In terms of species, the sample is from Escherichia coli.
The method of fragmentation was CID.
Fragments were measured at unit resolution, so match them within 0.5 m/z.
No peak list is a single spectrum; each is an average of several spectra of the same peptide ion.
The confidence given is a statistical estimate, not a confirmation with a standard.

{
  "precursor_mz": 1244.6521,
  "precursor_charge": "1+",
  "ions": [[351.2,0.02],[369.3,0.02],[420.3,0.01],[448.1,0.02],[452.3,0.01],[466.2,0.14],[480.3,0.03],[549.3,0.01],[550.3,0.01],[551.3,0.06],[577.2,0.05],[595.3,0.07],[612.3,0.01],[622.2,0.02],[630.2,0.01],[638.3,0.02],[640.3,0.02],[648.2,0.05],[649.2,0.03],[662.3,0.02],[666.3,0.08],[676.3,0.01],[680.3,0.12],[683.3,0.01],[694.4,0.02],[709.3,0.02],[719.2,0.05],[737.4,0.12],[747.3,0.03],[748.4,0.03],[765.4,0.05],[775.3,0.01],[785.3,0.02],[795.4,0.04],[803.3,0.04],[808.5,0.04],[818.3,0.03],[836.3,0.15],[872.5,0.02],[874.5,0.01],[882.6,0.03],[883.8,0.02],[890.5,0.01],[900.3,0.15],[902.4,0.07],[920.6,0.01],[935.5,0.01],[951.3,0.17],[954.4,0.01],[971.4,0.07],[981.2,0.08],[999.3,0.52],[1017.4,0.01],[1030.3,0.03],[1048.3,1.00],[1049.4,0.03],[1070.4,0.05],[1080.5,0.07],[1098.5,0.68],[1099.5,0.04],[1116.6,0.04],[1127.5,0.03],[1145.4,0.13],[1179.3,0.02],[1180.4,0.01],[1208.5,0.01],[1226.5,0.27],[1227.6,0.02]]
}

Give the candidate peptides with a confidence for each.
- VPPGVDEAAYVK (near certain)

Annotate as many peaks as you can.
1048.3 y10; 1098.5 b11; 999.3 b10; 1226.5 prec-H2O; 951.3 y9; 836.3 b9; 1145.4 y11; 680.3 y6; 737.4 a8; 1099.5 b11 isotope; 1049.4 y10 isotope; 747.3 b8-H2O

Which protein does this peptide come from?
Aconitate hydratase B (acnB, P36683), residues 53 to 64.

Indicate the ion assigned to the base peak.
m/z 1048.3 corresponds to y10, i.e. the last 10 residues (PGVDEAAYVK), charge 1+.

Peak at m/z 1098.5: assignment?
m/z 1098.5, ion b11, the first 11 residues (VPPGVDEAAYV), charge 1+.